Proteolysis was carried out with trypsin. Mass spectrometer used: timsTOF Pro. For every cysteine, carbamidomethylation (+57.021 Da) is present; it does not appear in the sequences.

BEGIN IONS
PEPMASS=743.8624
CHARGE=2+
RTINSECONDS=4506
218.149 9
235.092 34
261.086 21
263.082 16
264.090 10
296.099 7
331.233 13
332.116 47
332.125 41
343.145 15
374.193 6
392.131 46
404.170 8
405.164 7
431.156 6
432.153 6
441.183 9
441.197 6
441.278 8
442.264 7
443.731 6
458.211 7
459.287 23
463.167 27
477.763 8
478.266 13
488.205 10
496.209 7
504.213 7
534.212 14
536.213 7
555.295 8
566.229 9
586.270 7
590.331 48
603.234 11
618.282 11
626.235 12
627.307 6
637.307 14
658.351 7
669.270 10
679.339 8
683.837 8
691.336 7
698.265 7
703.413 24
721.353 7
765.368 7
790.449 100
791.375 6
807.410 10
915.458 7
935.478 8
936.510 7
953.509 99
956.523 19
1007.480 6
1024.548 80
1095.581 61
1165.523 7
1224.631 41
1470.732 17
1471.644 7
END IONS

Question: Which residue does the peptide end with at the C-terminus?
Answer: Lysine, i.e. K.

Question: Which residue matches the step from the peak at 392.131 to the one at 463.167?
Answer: Spacing 71.036 -> alanine (A), residue mass 71.037.

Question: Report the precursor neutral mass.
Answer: 1485.710 Da, the result of (m/z minus 1.00728) times 2.

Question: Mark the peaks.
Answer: 218.149 is y2; 331.233 is y3; 459.287 is y4; 590.331 is y5; 703.413 is y6; 790.449 is y7; 953.509 is y8; 1024.548 is y9; 1095.581 is y10; 1224.631 is y11; 392.131 is b3; 463.167 is b4; 534.212 is b5; 441.278 is y4-H2O; 442.264 is y4-NH3; 235.092 is a2; 332.125 is internal MEA

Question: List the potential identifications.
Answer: MMEAAYSLMQLAK
Match confidence: 99%
Not ruled out: none

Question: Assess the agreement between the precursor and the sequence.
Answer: The expected m/z is 743.8588, making the error +4.9 ppm.

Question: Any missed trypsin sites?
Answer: No.

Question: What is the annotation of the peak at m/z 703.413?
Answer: m/z 703.413 represents y6, namely the last 6 residues (LMQLAK), charge 1+.